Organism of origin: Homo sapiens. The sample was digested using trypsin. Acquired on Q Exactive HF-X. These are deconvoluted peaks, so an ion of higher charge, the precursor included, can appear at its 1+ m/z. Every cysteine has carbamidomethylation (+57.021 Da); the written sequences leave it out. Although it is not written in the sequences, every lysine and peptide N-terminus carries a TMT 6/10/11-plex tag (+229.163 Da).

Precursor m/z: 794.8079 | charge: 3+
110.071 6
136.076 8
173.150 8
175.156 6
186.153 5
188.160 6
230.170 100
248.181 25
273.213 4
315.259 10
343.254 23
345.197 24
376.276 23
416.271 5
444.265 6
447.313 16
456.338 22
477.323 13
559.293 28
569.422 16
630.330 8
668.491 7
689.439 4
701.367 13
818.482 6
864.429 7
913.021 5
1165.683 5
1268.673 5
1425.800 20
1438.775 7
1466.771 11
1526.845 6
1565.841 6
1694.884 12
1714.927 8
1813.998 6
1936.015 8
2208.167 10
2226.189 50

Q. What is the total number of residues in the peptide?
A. It has 15 residues.

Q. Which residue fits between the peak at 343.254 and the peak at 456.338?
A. A gap of 113.084 fits leucine or isoleucine (L/I), residue mass 113.084.

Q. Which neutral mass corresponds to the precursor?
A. It comes to 2381.402 Da, via (m/z − 1.00728) × 3.

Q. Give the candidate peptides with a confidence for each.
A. LLIVSTTPYSEKDTK
Match confidence: firm, 99%
Not ruled out: none

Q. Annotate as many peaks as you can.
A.
- 136.076: immonium Y
- 230.170: tag ion
- 315.259: a1
- 343.254: b1
- 376.276: y1
- 456.338: b2
- 477.323: y2
- 569.422: b3
- 668.491: b4
- 1165.683: y6
- 1425.800: y8
- 1526.845: y9
- 1714.927: y11
- 1813.998: y12

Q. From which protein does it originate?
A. RuvB-like 2 (RUVBL2, Q9Y230), residues 354 to 368.